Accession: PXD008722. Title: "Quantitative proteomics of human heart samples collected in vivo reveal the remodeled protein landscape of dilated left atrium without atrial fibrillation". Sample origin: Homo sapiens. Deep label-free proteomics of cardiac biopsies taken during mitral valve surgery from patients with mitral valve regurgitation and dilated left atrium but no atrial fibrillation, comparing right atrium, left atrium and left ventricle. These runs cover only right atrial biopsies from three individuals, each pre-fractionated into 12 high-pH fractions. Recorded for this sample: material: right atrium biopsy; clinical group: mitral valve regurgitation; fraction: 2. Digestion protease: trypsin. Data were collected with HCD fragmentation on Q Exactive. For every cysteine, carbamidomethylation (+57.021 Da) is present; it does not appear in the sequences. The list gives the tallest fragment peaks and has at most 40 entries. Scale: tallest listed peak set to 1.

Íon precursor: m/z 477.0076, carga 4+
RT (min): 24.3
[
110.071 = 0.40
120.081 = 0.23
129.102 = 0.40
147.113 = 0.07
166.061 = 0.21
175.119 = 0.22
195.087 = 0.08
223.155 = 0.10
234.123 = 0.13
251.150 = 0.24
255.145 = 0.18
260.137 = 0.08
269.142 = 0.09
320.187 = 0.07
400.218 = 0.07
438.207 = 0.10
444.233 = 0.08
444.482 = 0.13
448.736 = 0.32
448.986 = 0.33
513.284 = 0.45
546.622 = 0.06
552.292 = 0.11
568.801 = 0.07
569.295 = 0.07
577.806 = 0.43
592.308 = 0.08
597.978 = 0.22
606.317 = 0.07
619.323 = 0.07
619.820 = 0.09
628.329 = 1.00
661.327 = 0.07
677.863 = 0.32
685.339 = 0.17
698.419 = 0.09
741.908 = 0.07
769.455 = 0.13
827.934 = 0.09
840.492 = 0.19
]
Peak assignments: 175.119 = y1; 685.339 = y5; 513.284 = y8++; 577.806 = y9++; 628.329 = y10++; 677.863 = y11++; 741.908 = y12++; 400.218 = y13++++; 827.934 = y14++; 552.292 = y14+++; 597.978 = y15+++; 448.736 = y15++++; 251.150 = b2; 568.801 = y9-H2O++; 569.295 = y9-NH3++; 619.323 = y10-H2O++; 619.820 = y10-NH3++; 223.155 = a2; 195.087 = HG internal; 438.207 = HGDK internal; 110.071 = immonium H; 120.081 = immonium F; 448.986 = y15++++ iso1
Potential peptides:
- IHGDKVTEALRPFHER: 99%
PTMs: none | Theoretical neutral mass: 1904.0017 Da | Precursor mass error: -0.2 ppm | Precursor neutral mass: 1904.001 Da | Order not fixed by the main ion series: A9-R11, P12-E15